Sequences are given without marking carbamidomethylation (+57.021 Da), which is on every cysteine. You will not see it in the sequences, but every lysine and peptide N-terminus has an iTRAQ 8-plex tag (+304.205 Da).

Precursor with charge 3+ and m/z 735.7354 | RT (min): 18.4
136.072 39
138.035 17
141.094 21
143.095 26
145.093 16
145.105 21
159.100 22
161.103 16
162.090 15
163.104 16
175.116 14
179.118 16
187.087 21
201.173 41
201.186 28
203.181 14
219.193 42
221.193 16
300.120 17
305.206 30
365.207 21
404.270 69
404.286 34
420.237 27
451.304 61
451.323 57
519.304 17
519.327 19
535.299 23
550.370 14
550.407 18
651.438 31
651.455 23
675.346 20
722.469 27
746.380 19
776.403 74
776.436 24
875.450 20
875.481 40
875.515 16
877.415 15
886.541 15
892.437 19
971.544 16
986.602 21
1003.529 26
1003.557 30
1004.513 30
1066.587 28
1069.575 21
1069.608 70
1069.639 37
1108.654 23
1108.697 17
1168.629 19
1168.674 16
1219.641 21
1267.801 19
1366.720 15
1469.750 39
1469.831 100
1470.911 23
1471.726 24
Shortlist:
- DVQEVQSETYATVK (prob. 99%)
Modifications: only the fixed ones | Theoretical neutral mass: 2204.1786 Da | Mass error: +2.6 ppm | Intensity explained: 18% | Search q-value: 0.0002 | Residues whose order the peaks leave open: Q3-E4, S7-E8, T9-Y10, T12-V13
What each peak is:
420.237 b1
451.323 y1
519.304 b2
651.438 y3
722.469 y4
776.403 b4
875.481 b5
986.602 y6
1003.529 b6

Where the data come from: Species: Arachis hypogaea. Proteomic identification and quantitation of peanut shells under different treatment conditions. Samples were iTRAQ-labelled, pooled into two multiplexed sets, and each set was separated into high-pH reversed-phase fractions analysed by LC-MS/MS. Sample details: run type: fraction series; material: shell; extract: high-pH reversed-phase peptide fraction; itraq channels: mixed treatment conditions. The proteins underwent trypsin digestion. Spectra from TripleTOF 5600.